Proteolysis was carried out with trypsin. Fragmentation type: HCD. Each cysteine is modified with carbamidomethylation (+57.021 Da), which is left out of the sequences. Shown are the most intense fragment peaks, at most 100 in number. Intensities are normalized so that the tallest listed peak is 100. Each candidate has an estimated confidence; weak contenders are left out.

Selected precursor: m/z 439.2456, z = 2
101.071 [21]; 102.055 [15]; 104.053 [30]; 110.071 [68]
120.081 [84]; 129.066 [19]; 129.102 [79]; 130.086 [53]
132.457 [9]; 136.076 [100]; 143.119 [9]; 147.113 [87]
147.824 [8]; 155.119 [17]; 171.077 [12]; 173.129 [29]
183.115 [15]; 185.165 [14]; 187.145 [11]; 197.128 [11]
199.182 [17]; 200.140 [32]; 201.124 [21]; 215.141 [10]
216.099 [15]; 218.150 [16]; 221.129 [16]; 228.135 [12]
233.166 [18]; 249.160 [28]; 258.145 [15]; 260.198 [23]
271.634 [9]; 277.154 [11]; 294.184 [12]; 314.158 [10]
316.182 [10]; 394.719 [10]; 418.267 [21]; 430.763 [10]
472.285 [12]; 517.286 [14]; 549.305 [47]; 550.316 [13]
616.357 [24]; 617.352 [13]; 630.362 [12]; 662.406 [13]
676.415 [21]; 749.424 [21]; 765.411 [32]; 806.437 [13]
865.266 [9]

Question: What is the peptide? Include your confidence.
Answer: AGSLMSLAK (99%)

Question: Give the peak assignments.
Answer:
mz,ion
147.113,y1
129.102,y1-H2O
130.086,y1-NH3
549.305,y5
200.140,y2-H2O
104.053,M immonium
749.424,y7
201.124,y2-NH3
418.267,y4
101.071,a2
129.066,b2
218.150,y2
216.099,b3
258.145,internal GSL
394.719,y8-H2O^2

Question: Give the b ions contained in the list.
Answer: b2 and b3.